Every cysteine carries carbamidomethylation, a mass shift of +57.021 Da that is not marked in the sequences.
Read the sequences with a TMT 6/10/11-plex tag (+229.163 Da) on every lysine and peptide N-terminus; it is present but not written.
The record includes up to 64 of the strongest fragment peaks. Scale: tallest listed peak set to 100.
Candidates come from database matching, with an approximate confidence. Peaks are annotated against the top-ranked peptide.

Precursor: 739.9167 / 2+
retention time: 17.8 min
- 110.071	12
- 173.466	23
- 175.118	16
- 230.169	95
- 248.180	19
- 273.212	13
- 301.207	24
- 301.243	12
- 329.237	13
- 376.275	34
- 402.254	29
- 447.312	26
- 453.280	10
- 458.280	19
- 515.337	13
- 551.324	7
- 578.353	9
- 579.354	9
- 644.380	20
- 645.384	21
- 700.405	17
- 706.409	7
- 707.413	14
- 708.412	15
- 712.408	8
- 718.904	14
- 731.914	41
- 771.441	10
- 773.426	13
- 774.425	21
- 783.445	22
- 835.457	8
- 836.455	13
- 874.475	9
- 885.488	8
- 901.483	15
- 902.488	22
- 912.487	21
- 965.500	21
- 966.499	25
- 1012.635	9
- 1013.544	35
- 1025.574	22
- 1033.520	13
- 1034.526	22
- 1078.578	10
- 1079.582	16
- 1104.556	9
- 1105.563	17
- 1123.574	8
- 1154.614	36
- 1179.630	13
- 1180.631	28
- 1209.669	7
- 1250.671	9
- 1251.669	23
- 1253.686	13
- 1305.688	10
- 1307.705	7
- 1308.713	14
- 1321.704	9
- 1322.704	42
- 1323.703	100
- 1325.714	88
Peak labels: 230.169 [cleaved tag], 376.275 [y_1], 402.254 [b_2], 447.312 [y_2], 301.207 [b_1], 644.380 [b_4], 901.483 [b_6], 273.212 [a_1], 773.426 [b_5], 515.337 [b_3], 578.353 [y_3], 835.457 [y_5], 706.409 [y_4]
Best match: ATIEEQMAK (high)
Formula: C58[13C]8H113N13[15N]2O20S; Calculated monoisotopic mass: 1477.8216 Da; Share of listed intensity explained: 23%; Bond coverage: 8 of 8; From protein: Guanylate kinase (CTHT_0035690, G0S705); Residues: 90-98; Protein's organism: Chaetomium thermophilum; Neutral mass: 1477.819 Da

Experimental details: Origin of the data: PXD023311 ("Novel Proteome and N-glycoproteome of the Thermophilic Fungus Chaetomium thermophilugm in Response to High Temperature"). Source organism: Thermochaetoides thermophila. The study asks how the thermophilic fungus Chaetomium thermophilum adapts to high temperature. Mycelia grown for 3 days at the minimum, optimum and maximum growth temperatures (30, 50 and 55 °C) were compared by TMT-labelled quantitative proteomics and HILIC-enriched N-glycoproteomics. Sample conditions: strain: CGMCC 3.17990; material: mycelium; medium: CCM medium; time: 3 days growth; temperature: 30, 50 and 55 °C mixed in one TMT set; fraction: 11. Protease: trypsin. The instrument was Q Exactive Plus, and the fragmentation method was HCD.